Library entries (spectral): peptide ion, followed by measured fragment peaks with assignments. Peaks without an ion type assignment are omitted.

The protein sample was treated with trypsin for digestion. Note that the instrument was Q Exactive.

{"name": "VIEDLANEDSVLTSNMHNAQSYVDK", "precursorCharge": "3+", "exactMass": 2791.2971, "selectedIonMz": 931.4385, "msms": [[101.071, 4, "imm(Q)"], [129.102, 6, "y1-H2O"], [130.086, 6, "y1-NH3"], [136.074, 3, "imm(Y)"], [147.112, 10, "y1"], [158.093, 5, "internal AN-CO"], [185.164, 100, "a2"], [186.087, 13, "internal AN"], [201.123, 11, "internal DL-CO"], [213.159, 55, "b2"], [215.138, 4, "internal LT"], [227.065, 5, "internal ED-H2O"], [229.117, 7, "internal DL"], [244.092, 10, "internal NE"], [245.077, 21, "internal ED"], [252.107, 4, "internal HN"], [262.138, 24, "y2"], [299.170, 13, "internal LAN"], [314.145, 4, "internal NAQ"], [340.151, 7, "internal IED-H2O"], [342.204, 5, "b3"], [358.159, 33, "internal IED"], [359.120, 3, "internal NED"], [361.206, 9, "y3"], [457.227, 23, "b4"], [524.268, 7, "y4"], [611.303, 5, "y5"], [810.401, 3, "y7"], [924.441, 7, "y8"], [1061.500, 11, "y9"], [1192.523, 8, "y10"], [1306.587, 6, "y11"], [1393.599, 6, "y12"], [1477.637, 5, "y13-NH3"], [1494.645, 18, "y13"], [1607.768, 6, "y14"]]}
Estimated confidence: 99%

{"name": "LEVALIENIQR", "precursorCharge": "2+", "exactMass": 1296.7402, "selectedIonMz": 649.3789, "msms": [[175.119, 47, "y1"], [215.140, 83, "a2"], [225.124, 9, "b2-H2O"], [243.134, 78, "b2"], [342.202, 18, "b3"], [413.242, 12, "b4"], [530.306, 20, "y4"], [659.349, 59, "y5"], [772.433, 95, "y6"], [885.518, 84, "y7"], [956.553, 100, "y8"], [1055.620, 76, "y9"], [1184.665, 10, "y10"]]}
Estimated confidence: 99%

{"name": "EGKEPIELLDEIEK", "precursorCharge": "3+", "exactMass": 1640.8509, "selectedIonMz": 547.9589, "msms": [[129.103, 73, "y1-H2O"], [130.087, 17, "y1-NH3"], [147.113, 37, "y1"], [276.156, 22, "y2"], [297.156, 11, "b3-H2O"], [340.187, 11, "internal EPI"], [358.161, 44, "internal LDE"], [389.241, 21, "y3"], [426.199, 67, "b4-H2O"], [444.210, 12, "b4"], [471.247, 12, "internal ELLD"], [487.203, 11, "internal DEIE"], [500.273, 11, "y4-H2O"], [518.282, 28, "y4"], [523.251, 46, "b5-H2O"], [633.309, 100, "y5"], [636.336, 60, "b6-H2O"], [746.395, 62, "y6"], [765.380, 54, "b7-H2O"], [783.389, 13, "b7"], [859.480, 58, "y7"], [878.464, 13, "b8-H2O"], [970.509, 17, "y8-H2O"], [988.525, 26, "y8"]]}
Estimated confidence: 99%